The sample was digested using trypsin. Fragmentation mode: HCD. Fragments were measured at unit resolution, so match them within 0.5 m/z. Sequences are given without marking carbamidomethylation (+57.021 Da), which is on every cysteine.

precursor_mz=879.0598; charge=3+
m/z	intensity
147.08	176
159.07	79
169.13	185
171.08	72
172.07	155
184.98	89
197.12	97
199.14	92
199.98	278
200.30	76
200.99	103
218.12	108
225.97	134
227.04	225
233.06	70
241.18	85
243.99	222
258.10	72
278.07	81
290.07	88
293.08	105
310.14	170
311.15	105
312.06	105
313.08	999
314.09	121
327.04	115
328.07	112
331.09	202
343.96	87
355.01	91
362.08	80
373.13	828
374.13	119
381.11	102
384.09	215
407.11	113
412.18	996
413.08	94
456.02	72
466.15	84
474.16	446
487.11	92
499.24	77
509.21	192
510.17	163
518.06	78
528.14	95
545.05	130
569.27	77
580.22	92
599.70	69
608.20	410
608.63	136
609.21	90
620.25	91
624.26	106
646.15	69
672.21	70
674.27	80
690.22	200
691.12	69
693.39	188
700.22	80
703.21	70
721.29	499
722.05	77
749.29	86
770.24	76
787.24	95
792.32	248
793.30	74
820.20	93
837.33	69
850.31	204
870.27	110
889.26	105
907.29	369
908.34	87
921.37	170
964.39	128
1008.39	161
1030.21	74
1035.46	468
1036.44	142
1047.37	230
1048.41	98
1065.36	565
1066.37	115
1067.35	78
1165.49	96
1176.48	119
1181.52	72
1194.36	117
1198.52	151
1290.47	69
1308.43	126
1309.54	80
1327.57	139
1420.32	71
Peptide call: not identified
Measured neutral mass: 2634.158 Da